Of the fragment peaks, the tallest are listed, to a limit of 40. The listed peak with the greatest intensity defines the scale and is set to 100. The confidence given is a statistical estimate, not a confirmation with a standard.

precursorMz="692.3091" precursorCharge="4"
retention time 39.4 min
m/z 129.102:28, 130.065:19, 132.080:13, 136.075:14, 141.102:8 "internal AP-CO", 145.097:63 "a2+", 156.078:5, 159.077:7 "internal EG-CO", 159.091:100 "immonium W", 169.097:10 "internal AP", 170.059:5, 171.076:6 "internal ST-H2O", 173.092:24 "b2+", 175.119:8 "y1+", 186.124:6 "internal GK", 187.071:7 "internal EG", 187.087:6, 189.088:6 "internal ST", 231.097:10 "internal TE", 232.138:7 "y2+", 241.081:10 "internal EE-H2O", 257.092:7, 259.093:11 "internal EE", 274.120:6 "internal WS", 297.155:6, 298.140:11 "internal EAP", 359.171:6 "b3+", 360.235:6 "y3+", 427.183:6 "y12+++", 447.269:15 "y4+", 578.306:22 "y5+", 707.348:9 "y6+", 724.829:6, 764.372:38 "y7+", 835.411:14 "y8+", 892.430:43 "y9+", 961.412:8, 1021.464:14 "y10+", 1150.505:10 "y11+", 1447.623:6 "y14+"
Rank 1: TAWSTEEEGKEAPAEEEGAGEMSKGR
Assignment confidence: 99%
Competing matches: none
Modifications: none
Monoisotopic mass: 2765.2086 Da
Error: -0.5 ppm
Precursor neutral mass: 2765.207 Da
Residues whose order the peaks leave open: T1-A2, S4-A12, P13-A14

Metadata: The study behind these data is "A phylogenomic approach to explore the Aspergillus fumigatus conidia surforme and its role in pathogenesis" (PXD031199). Conditions of this sample: material: conidial surface peptides (trypsin shaving); medium: potato dextrose agar. Protein digestion was performed with trypsin. Instrument = Q Exactive HF.